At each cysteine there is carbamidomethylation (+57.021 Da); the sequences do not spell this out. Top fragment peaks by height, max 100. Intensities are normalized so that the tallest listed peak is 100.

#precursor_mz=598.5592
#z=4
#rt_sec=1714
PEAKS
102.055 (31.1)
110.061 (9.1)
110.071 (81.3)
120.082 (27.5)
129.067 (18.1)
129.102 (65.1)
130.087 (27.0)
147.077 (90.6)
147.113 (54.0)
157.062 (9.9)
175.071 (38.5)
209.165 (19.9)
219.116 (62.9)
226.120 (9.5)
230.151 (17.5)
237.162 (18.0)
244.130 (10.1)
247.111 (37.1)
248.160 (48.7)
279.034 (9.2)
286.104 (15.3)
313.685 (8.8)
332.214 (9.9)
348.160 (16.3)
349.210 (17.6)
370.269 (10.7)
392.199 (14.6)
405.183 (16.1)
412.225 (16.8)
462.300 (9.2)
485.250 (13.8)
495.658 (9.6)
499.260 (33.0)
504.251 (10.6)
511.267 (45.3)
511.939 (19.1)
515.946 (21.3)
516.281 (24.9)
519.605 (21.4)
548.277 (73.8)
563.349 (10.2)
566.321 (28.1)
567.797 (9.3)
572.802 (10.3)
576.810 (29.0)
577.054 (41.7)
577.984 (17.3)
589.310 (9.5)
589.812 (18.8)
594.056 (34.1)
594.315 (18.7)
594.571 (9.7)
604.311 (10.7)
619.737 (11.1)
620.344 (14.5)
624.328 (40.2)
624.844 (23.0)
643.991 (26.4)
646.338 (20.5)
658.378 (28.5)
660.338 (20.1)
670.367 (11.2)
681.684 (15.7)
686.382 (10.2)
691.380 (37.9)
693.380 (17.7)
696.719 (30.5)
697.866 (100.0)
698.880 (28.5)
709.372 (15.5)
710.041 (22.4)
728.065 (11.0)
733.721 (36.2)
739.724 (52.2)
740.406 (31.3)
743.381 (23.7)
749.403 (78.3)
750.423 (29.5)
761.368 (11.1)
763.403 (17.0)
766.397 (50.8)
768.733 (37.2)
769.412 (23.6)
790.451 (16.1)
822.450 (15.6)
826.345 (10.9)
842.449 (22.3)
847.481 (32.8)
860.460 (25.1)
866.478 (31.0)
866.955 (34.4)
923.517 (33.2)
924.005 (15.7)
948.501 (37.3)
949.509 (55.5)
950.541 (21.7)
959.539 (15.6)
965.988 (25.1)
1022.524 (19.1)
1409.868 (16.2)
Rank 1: SSEDKITVHFINRDGETLTTK
Confidence: almost certain
Other possibilities: none in contention
Formula: C102H167N29O37
Calculated mass: 2390.2078 Da
Precursor error: -0.0 ppm
Protein: Adrenodoxin, mitochondrial (FDX1, P10109)
Observed mass: 2390.208 Da
Peak identities:
147.113  y1
248.160  y2
349.210  y3
462.300  y4
563.349  y5
749.403  y7
567.797  y10^2+
624.328  y11^2+
697.866  y12^2+
766.397  y13^2+
511.267  y13^3+
658.378  y17^3+
696.719  y18^3+
739.724  y19^3+
768.733  y20^3+
175.071  b2
761.368  b7
499.260  b9^2+
548.277  b14^3+
643.991  b17^3+
681.684  b18^3+
129.102  y1-H2O
130.087  y1-NH3
230.151  y2-H2O
157.062  b2-H2O
286.104  b3-H2O
147.077  a2
594.056  p-H2O^4+
244.130  DK internal
485.250  TVHF internal
102.055  imm E
110.071  imm H
120.082  imm F

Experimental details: The analysed material came from Homo sapiens. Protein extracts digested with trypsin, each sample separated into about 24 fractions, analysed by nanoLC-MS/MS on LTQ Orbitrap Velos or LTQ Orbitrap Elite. Fragmentation type: HCD.